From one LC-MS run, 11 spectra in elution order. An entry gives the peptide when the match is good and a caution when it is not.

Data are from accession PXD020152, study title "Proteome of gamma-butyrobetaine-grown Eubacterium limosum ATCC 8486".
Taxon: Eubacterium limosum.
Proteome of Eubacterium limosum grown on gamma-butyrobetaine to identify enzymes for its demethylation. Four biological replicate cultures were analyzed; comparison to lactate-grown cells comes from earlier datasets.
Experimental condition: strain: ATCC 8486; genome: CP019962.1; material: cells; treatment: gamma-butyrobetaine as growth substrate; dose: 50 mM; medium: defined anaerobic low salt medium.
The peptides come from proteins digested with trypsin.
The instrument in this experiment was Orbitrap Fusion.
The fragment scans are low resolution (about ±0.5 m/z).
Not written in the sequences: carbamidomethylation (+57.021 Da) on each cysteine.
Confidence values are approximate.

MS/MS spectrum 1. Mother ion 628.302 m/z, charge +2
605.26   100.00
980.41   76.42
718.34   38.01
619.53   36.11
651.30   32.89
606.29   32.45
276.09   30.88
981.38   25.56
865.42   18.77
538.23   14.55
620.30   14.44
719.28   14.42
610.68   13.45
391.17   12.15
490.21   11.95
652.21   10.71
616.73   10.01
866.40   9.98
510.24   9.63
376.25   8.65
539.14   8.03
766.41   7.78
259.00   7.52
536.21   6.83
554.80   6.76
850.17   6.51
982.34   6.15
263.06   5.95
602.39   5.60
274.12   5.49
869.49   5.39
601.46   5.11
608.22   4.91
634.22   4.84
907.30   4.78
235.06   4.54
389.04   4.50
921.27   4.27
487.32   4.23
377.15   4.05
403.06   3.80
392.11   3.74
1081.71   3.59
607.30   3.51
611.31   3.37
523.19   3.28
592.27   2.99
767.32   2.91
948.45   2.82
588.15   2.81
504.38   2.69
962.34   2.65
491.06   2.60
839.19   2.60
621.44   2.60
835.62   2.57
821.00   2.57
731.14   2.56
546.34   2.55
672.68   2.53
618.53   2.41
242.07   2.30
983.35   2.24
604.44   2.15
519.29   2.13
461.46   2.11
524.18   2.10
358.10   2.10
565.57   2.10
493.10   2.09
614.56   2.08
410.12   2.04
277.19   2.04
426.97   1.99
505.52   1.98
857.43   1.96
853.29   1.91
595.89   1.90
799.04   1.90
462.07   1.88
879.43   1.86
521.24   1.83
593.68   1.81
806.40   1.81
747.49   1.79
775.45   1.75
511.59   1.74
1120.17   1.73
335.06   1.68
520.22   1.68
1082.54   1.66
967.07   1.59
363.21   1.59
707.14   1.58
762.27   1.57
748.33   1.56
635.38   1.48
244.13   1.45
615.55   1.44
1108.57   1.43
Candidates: {"FQDFIN[Deamidated]SEVR": "99%"}
Backbone bonds with an ion: 6 of 9
Order taken from the database: F1-Q2, S7-E8, V9-R10
Explained peaks: 259.00: b2-NH3; 274.12: y2; 276.09: b2; 391.17: b3; 392.11: b3 M+1; 490.21: y4; 491.06: y4 M+1; 510.24: a4; 538.23: b4; 605.26: y5; 606.29: y5 M+1; 619.53: prec-H2O++; 634.22: b5-NH3; 635.38: b5-NH3 M+1; 651.30: b5; 652.21: b5 M+1; 718.34: y6; 719.28: y6 M+1; 766.41: b6; 767.32: b6 M+1; 865.42: y7; 866.40: y7 M+1; 962.34: y8-H2O; 980.41: y8; 981.38: y8 M+1

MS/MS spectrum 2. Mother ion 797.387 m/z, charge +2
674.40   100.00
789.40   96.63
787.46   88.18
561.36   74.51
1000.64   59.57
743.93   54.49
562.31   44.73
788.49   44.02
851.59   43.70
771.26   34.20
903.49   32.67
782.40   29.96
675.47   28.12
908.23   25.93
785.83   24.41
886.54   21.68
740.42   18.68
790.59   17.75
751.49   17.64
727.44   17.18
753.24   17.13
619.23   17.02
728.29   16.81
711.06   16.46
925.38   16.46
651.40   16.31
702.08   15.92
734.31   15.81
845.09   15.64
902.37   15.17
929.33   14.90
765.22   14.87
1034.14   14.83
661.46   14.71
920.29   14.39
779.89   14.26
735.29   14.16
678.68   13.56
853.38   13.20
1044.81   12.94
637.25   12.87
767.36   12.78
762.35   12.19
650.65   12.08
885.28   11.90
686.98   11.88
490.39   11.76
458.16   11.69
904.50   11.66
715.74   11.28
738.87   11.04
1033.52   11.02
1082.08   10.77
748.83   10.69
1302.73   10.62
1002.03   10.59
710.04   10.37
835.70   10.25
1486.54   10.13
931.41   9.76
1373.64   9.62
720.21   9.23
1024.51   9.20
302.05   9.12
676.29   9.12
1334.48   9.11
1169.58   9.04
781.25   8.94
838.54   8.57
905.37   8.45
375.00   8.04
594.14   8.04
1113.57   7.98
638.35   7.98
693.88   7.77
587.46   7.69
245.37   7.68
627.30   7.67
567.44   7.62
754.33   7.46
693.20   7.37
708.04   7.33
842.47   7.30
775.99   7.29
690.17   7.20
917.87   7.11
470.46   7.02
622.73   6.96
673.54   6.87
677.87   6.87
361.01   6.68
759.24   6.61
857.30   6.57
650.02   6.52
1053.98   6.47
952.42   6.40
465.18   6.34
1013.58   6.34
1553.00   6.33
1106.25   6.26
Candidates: {"EYGN[Deamidated]ENVIIADDIK": "95%"}
Backbone bonds with an ion: 9 of 13
Order taken from the database: E1-Y2, G3-N4, I13-K14
Explained peaks: 465.18: b4; 490.39: y4; 561.36: y5; 594.14: b5; 651.40: y12++; 674.40: y6; 675.47: y6 M+1; 690.17: b6-H2O; 787.46: y7; 886.54: y8; 902.37: b8-H2O; 920.29: b8; 1000.64: y9; 1033.52: b9; 1334.48: b12

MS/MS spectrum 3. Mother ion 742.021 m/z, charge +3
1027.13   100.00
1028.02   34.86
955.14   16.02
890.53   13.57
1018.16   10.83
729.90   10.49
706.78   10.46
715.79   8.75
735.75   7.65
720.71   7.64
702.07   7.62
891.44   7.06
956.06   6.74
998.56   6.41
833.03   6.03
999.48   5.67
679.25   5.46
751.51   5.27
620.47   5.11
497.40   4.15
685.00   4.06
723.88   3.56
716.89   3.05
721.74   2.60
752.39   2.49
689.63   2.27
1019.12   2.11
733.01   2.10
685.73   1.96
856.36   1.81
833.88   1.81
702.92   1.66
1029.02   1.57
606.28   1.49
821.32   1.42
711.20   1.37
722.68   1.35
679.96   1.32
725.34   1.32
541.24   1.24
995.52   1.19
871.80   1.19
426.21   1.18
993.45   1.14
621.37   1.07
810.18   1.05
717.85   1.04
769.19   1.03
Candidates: {"GIGSEDYVYFVHSYYAQPK at M+1": "99%"}
Backbone bonds with an ion: 8 of 18
Order taken from the database: G1-I2, Y7-V8, F10-V11, H12-K19
Explained peaks: 497.40: y8++; 620.47: y10++; 702.07: y11++; 833.03: y13++; 890.53: y14++; 955.14: y15++; 998.56: y16++; 1018.16: y17-H2O++; 1027.13: y17++

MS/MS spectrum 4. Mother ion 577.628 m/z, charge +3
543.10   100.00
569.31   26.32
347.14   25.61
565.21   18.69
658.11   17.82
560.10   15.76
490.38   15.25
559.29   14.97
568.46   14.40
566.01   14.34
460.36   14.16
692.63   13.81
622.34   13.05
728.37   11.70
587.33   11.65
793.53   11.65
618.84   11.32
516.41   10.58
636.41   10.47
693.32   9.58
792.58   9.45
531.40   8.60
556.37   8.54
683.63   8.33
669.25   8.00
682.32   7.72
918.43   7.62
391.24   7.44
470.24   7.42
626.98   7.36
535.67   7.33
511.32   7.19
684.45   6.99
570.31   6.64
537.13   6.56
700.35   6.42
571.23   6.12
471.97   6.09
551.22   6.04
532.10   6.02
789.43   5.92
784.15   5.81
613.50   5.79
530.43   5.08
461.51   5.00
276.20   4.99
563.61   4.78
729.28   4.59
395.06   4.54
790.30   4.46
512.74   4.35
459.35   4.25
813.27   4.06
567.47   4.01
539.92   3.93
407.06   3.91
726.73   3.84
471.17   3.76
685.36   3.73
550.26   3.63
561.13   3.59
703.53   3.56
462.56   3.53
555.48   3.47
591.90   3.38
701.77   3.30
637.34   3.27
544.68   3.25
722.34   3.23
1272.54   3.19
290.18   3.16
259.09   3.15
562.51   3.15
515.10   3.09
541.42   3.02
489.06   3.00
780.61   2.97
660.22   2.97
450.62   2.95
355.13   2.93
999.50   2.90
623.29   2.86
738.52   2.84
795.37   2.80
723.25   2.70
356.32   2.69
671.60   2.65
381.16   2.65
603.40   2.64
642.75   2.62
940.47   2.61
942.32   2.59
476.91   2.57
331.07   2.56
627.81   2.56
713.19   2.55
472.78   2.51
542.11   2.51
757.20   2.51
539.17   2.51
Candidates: {"EASEAVLLQ[Deamidated]EEALAEK": "98%"}
Backbone bonds with an ion: 10 of 15
Order taken from the database: E1-E4, E15-K16
Explained peaks: 276.20: y2; 347.14: y3; 460.36: y4; 461.51: y4 M+1; 516.41: y9++; 531.40: y5; 559.29: a6; 569.31: b6-H2O; 570.31: b6-H2O M+1; 587.33: b6; 622.34: y11++; 636.41: b12++; 658.11: y12++; 693.32: b13++; 700.35: b7; 728.37: b14++; 789.43: y7; 918.43: y8

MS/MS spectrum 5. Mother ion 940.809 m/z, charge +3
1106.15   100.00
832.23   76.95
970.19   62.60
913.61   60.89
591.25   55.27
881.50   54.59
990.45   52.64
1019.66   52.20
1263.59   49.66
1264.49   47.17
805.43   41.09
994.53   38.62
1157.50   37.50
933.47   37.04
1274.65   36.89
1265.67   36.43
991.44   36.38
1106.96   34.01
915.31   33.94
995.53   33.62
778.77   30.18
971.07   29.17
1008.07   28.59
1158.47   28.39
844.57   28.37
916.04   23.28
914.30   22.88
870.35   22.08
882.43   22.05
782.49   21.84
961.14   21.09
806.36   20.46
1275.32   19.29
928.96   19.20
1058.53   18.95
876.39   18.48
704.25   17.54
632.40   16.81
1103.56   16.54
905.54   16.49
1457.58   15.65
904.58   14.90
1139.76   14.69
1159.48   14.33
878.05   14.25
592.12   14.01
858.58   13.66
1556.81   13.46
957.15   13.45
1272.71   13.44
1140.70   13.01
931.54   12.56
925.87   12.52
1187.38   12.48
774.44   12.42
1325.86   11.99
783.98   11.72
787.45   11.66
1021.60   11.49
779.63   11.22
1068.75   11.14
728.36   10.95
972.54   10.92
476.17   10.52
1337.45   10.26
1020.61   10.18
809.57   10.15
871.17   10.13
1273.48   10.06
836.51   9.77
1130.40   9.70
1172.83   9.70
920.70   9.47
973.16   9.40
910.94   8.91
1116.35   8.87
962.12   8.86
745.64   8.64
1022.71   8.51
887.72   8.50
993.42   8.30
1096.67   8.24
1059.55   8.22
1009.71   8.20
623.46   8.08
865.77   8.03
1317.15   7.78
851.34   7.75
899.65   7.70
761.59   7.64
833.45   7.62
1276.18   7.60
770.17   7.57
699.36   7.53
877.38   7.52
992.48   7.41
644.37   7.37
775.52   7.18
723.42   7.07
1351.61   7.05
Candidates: {"AVTPGQEVVLYDGQVCLGGATIDSIEK at M+1": "99%"}
Backbone bonds with an ion: 15 of 26
Order taken from the database: A1-T3, P4-V8, G13-V15, S24-K27
Explained peaks: 476.17: y4; 591.25: y5; 592.12: y5 M+1; 632.40: y12++; 704.25: y6; 774.44: y15++; 778.77: b15++; 782.49: b8; 805.43: y7; 806.36: y7 M+1; 832.23: y16++; 876.39: y8; 877.38: y8 M+1; 881.50: b9; 882.43: b9 M+1; 913.61: y17++; 915.31: b17++; 933.47: y9; 970.19: y18++; 972.54: b19++ or y10-H2O; 990.45: y10; 991.44: y10 M+1; 994.53: b10; 1008.07: b20++; 1019.66: y19++; 1058.53: b21++; 1103.56: y11; 1106.15: b22-H2O++; 1157.50: b11; 1158.47: b11 M+1; 1172.83: b23++; 1263.59: y12; 1264.49: y12 M+1; 1272.71: b12 or b25++; 1274.65: y24++; 1556.81: b15

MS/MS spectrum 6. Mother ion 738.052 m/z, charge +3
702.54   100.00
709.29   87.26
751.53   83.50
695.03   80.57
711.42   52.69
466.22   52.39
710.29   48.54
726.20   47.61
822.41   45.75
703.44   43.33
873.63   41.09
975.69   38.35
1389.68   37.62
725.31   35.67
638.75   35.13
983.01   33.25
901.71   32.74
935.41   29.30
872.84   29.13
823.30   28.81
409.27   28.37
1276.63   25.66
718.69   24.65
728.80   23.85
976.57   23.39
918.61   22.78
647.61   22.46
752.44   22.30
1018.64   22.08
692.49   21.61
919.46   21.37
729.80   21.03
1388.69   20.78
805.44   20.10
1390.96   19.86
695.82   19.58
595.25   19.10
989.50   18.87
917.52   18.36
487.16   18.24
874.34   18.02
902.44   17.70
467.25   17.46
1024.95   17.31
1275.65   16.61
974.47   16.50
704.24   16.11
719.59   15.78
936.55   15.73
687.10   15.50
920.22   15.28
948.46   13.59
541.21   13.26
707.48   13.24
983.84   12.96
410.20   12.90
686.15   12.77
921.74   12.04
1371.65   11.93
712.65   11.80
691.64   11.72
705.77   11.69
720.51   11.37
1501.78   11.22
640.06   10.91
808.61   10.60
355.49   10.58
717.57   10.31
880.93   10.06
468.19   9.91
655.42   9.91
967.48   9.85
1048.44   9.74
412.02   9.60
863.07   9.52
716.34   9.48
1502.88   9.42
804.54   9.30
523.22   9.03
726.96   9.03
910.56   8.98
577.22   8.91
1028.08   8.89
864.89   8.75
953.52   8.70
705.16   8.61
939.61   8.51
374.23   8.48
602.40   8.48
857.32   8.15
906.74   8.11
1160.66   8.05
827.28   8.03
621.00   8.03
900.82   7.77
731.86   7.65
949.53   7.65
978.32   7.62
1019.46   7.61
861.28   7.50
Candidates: {"FIILDTTLNEDLINEGYAR at M+2": "99%"}
Backbone bonds with an ion: 14 of 18
Order taken from the database: F1-I2, L4-D5, N9-E10
Explained peaks: 374.23: b3; 409.27: y3; 466.22: y4; 467.25: y4 M+1; 577.22: y5-H2O; 595.25: y5; 602.40: b5; 647.61: y11++; 695.03: b12++; 709.29: y6; 710.29: y6 M+1; 751.53: b13++; 804.54: b7; 808.61: b14++; 822.41: y7; 823.30: y7 M+1; 901.71: b16++; 917.52: b8; 935.41: y8; 936.55: y8 M+1; 975.69: y17++; 983.01: b17++; 1018.64: b18++; 1160.66: b10; 1275.65: b11; 1388.69: b12; 1501.78: b13; 1502.88: b13 M+1

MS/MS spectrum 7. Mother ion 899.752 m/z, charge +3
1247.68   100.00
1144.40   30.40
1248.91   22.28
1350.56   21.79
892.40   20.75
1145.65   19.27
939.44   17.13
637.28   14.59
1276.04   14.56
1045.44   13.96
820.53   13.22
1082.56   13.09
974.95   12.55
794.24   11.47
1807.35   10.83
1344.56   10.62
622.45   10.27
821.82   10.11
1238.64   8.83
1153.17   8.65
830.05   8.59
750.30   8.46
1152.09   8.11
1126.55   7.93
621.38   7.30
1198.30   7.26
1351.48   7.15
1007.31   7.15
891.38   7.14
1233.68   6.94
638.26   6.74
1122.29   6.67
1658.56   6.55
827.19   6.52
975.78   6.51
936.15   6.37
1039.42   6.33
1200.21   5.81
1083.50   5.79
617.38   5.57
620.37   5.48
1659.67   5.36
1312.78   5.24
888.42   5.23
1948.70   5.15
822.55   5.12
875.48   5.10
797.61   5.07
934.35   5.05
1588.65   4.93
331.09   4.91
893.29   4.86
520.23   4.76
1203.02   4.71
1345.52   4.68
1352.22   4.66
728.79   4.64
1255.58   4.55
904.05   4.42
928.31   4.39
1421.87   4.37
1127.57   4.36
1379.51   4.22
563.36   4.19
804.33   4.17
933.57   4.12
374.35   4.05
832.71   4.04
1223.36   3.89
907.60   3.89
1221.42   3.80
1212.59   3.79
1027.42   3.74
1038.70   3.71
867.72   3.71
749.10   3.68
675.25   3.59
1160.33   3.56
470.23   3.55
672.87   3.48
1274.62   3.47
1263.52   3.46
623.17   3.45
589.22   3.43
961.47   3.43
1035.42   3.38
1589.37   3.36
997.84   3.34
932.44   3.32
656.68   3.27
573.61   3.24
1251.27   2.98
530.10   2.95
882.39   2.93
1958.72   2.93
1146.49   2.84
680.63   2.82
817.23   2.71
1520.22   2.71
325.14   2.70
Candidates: {"AGLTIDDMDLVEAN[Deamidated]EAFAAQSCAVGK": "55%", "AGLTIDDMDLVEANEAFAAQ[Deamidated]SCAVGK": "10%", "another sequence or form": "35%"}
Localization is not certain.
Explained peaks, taking the likeliest candidate: 325.14: b4-H2O; 374.35: y4; 621.38: y6; 637.28: b12++; 672.87: b13++; 820.53: y8; 821.82: b16-H2O++ or b16-NH3++; 827.19: y16++; 891.38: y9; 904.05: b17++; 932.44: b9; 939.44: b18++; 974.95: b19++; 1027.42: b10-H2O; 1045.44: b10; 1082.56: b21++; 1126.55: b11-H2O; 1127.57: b11-H2O M+1; 1144.40: b11; 1238.64: y12; 1247.68: b24++; 1255.58: b12-H2O; 1276.04: b25++; 1344.56: b13; 1345.52: b13 M+1; 1588.65: b15

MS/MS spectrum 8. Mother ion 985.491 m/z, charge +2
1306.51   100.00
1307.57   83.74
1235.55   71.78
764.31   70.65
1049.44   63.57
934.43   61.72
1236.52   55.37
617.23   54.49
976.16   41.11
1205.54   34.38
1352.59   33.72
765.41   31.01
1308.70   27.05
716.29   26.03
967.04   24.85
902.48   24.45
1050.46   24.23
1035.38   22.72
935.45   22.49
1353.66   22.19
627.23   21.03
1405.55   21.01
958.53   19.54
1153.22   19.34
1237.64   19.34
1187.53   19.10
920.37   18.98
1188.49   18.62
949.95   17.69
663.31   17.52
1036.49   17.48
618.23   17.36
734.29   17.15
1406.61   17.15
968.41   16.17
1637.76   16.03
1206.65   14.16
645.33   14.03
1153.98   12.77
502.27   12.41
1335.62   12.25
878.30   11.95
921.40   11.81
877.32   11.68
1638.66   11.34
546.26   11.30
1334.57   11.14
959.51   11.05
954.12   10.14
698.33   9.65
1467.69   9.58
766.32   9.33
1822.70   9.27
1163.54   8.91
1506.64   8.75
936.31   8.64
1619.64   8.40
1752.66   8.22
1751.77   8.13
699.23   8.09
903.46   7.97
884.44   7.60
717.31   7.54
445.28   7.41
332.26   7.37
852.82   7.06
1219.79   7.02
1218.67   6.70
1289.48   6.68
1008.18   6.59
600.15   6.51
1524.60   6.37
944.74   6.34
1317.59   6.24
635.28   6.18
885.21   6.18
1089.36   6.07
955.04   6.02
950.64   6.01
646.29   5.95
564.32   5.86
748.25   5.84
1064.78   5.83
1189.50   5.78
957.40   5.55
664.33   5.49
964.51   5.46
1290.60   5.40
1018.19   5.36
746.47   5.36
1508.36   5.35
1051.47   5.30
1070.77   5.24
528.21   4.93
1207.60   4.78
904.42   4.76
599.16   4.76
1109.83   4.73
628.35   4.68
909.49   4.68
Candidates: {"VDFTTVAWDGIFN[Deamidated]GLNAK at M+1": "90%"}
Backbone bonds with an ion: 13 of 17
Order taken from the database: V1-T5
Explained peaks: 332.26: y3; 445.28: y4; 502.27: y5; 546.26: b5-H2O; 564.32: b5; 599.16: y6-H2O; 600.15: y6-NH3; 617.23: y6; 635.28: a6; 645.33: b6-H2O; 646.29: b6-H2O M+1; 663.31: b6; 664.33: b6 M+1; 716.29: b7-H2O; 734.29: b7; 764.31: y7; 765.41: y7 M+1; 877.32: y8; 902.48: b8-H2O; 903.46: b8-H2O M+1; 920.37: b8; 921.40: b8 M+1; 934.43: y9; 935.45: y9 M+1; 976.16: prec-H2O++; 1035.38: b9; 1036.49: b9 M+1; 1049.44: y10; 1050.46: y10 M+1; 1187.53: b11-H2O; 1205.54: b11; 1206.65: b11 M+1; 1235.55: y11; 1236.52: y11 M+1; 1289.48: y12-NH3; 1290.60: y12-NH3 M+1; 1306.51: y12; 1307.57: y12 M+1; 1334.57: b12-H2O; 1352.59: b12; 1353.66: b12 M+1; 1405.55: y13; 1406.61: y13 M+1; 1467.69: b13; 1506.64: y14 or b14-H2O; 1524.60: b14; 1619.64: b15-H2O; 1637.76: b15; 1638.66: b15 M+1; 1751.77: b16; 1752.66: b16 M+1; 1822.70: b17

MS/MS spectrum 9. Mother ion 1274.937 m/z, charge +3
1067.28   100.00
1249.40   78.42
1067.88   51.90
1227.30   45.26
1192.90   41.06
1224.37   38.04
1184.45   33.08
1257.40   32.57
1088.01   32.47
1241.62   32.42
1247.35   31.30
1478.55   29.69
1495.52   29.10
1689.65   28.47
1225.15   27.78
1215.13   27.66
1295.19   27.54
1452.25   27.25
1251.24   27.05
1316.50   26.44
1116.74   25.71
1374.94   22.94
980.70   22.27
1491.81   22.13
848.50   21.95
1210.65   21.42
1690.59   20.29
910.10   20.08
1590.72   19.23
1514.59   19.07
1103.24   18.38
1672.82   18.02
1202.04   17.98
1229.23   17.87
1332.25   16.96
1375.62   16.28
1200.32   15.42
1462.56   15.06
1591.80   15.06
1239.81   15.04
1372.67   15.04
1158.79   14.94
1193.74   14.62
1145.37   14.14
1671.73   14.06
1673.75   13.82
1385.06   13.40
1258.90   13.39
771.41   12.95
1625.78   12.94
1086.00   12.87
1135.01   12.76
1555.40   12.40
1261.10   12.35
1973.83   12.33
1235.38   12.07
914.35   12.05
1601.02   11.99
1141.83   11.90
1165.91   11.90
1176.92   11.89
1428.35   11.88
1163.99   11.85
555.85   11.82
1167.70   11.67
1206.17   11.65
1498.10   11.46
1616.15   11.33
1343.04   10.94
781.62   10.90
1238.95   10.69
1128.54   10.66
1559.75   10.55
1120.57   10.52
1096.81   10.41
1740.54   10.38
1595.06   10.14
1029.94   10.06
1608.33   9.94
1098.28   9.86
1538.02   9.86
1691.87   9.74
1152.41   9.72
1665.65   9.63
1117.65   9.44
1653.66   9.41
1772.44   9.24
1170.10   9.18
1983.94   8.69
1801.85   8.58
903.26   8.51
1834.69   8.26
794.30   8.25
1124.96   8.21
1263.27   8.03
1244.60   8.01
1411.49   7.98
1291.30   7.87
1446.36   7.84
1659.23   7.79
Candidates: {"TAVDDVMTVEEAIDTVPDTELDAAAETDVTETIVDK at M+1": "90%"}
Backbone bonds with an ion: 7 of 35
Order taken from the database: T1-E11, A12-I13, D14-T15, P17-D22, T27-K36
Explained peaks: 914.35: b9-H2O; 1067.28: y20++; 1116.74: y21++; 1120.57: y10; 1224.37: y23++; 1249.40: y11; 1316.50: y25++; 1462.56: y14; 1590.72: b15; 1591.80: b15 M+1; 1671.73: b16-H2O; 1689.65: b16; 1801.85: y17-H2O

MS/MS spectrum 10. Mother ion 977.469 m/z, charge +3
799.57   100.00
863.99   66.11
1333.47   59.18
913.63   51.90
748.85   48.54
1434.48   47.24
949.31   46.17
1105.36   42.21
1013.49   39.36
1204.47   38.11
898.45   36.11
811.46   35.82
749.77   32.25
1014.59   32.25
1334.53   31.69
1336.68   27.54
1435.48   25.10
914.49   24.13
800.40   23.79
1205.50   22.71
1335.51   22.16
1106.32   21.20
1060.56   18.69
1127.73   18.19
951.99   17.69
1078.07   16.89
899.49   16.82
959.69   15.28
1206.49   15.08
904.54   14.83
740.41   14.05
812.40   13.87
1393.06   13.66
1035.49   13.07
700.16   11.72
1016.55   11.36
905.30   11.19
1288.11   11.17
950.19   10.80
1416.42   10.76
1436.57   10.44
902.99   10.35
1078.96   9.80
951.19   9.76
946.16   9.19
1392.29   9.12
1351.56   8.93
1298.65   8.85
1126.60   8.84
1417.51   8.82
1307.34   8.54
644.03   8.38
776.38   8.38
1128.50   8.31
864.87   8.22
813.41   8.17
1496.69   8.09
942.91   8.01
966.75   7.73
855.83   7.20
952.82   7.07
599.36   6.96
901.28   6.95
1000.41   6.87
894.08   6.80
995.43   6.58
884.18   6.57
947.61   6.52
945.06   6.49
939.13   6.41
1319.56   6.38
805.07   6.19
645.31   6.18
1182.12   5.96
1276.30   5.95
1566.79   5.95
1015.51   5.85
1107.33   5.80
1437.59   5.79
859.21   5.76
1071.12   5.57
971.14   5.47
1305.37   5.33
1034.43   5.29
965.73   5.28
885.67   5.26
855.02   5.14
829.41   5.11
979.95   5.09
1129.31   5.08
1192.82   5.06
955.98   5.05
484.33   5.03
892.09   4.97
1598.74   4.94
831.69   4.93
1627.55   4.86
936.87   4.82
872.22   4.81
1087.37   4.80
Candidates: {"WMMDIVQ[Deamidated]EAVETPLCIDSPDPEILK": "95%"}
Backbone bonds with an ion: 16 of 24
Order taken from the database: W1-M2, M3-I5, Q7-E8, P19-D20, P21-L24
Explained peaks: 484.33: y4-H2O; 599.36: y5; 644.03: y11++; 700.16: y12++; 748.85: y13++; 776.38: b6; 799.57: y14++; 811.46: y7; 812.40: y7 M+1; 863.99: y15++; 898.45: y8; 899.49: y8 M+1; 902.99: b15++; 904.54: y16-H2O++; 913.63: y16++; 949.31: y17++; 959.69: b16++; 995.43: y9-H2O; 1013.49: y9; 1014.59: y9 M+1; 1034.43: b8; 1060.56: b18++; 1078.07: y19++; 1087.37: b9-H2O; 1105.36: b9; 1106.32: b9 M+1; 1126.60: y10; 1127.73: y20++; 1204.47: b10; 1205.50: b10 M+1; 1307.34: y23++; 1333.47: b11; 1334.53: b11 M+1; 1393.06: b24++; 1434.48: b12; 1435.48: b12 M+1; 1496.69: y13

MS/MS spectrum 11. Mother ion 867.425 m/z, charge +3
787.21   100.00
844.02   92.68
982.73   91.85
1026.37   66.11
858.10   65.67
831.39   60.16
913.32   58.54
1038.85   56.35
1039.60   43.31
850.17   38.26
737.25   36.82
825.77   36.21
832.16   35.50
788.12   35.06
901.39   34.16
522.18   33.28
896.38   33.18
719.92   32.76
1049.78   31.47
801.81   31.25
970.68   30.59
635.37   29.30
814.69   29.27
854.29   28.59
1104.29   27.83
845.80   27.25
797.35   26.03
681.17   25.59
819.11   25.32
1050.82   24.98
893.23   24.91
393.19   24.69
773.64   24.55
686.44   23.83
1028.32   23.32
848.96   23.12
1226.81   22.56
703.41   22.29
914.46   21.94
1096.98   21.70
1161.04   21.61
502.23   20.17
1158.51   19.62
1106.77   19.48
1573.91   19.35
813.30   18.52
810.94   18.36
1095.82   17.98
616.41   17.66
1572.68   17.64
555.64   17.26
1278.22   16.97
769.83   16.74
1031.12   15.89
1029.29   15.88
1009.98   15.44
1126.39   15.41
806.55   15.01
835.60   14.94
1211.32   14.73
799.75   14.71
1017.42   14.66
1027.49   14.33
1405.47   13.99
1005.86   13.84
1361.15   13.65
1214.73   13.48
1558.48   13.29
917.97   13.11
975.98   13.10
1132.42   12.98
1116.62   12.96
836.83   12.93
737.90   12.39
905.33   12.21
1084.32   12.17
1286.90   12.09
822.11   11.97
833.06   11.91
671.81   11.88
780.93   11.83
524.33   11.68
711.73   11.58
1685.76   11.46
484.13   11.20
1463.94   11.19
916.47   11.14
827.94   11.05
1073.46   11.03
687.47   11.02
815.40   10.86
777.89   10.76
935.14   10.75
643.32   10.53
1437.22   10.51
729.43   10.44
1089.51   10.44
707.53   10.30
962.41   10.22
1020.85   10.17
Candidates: {"DGDTIALNSGSTVELVLDYLEDMK at M+2": "90%"}
Backbone bonds with an ion: 14 of 23
Order taken from the database: D1-I5, A6-L7, N8-G10, S11-T12, E14-L15
Explained peaks: 393.19: y3; 484.13: b5-H2O; 502.23: b5; 522.18: y4; 616.41: b13++; 635.37: y5; 686.44: b7; 687.47: b7 M+1; 737.25: b15++; 787.21: b16++; 827.94: y14++; 901.39: b18++; 913.32: y7; 914.46: y7 M+1; 982.73: b19++; 1026.37: y8; 1027.49: y8 M+1; 1038.85: b20++; 1132.42: b12; 1161.04: b22++; 1226.81: b23++; 1572.68: b16; 1685.76: b17